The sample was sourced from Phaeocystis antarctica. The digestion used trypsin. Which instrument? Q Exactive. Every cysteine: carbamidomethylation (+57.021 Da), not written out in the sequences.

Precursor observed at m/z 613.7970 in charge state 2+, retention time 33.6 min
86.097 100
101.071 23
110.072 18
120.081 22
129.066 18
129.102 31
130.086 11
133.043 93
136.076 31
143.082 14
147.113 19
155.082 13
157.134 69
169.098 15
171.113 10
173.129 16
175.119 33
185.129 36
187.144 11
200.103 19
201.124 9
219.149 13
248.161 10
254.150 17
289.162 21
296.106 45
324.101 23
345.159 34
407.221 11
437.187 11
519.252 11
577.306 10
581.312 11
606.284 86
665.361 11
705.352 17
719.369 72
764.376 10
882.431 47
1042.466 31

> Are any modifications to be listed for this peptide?
None to report.

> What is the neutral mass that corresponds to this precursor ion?
1225.579 Da [(m/z − 1.00728) × 2].

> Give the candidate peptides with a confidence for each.
ALCYISTENR (0.99)

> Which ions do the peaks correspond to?
86.10 is imm(L/I), 133.04 is imm(C(cam)), 136.08 is imm(Y), 157.13 is a_2, 173.13 is internal IS-CO, 175.12 is y_1, 185.13 is b_2, 201.12 is internal IS, 289.16 is y_2, 296.11 is internal CY-CO, 324.10 is internal CY, 345.16 is b_3, 437.19 is internal LCY, 519.25 is y_4, 606.28 is y_5, 719.37 is y_6, 882.43 is y_7, 1042.47 is y_8